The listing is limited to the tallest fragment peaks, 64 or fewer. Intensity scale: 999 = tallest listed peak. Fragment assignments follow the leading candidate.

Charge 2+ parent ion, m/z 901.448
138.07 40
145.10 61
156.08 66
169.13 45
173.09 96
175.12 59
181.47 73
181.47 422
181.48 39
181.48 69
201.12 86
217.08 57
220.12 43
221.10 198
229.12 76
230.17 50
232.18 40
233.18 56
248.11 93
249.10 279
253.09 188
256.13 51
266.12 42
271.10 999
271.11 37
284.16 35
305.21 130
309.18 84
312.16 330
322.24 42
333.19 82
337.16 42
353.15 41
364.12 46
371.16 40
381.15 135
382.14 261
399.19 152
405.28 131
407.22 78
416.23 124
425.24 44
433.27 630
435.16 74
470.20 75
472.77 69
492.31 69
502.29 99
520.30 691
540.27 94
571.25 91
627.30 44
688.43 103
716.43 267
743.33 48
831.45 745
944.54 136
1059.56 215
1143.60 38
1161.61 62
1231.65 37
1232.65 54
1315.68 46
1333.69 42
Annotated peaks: y2 = 271.10 | y4 = 470.20 | y5 = 571.25 | y7 = 743.33 | b1 = 433.27 | b2 = 520.30 | b4 = 716.43 | b5 = 831.45 | b6 = 944.54 | b7 = 1059.56 | b9 = 1231.65 | y2-18 = 253.09 | y3-18 = 381.15 | y3-17 = 382.14 | b2-18 = 502.29 | a1 = 405.28 | a2 = 492.31 | a4 = 688.43 | int TA-28 = 145.10 | int TA = 173.09 | int DI-28 = 201.12 | int DT = 217.08 | int DI = 229.12 | int QH = 266.12 | int SPV = 284.16 | int PVD = 312.16 | int AQH = 337.16 | int SPVD = 399.19 | int PVDI = 425.24 | int PVDID = 540.27 | cleaved tag = 305.21 | b9 iso1 = 1232.65
Leading candidate: [+304.2071]-QSPVDIDTATAQHD - 99%
Modifications: a TMTpro tag on the N-terminus
Formula: C69[13C]7H121N19[15N]2O29
Cleavages seen: 9 of 13
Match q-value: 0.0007
Order taken from the database: P3-V4, T8-A9, A11-Q12, H13-D14

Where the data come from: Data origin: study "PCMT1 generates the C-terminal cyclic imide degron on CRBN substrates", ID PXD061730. Species in the dataset: Homo sapiens and Mus musculus. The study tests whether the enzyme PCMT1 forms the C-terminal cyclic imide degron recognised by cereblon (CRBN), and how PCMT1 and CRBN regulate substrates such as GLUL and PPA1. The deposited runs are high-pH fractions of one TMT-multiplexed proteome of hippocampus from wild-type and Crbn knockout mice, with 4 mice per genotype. Sample conditions: run type: fraction series; material: hippocampus; tmt channels: wild type and Crbn knockout mice (4 each); fraction: 10. Proteins were cut into peptides with trypsin. Spectra from Orbitrap Eclipse, fragmentation method HCD.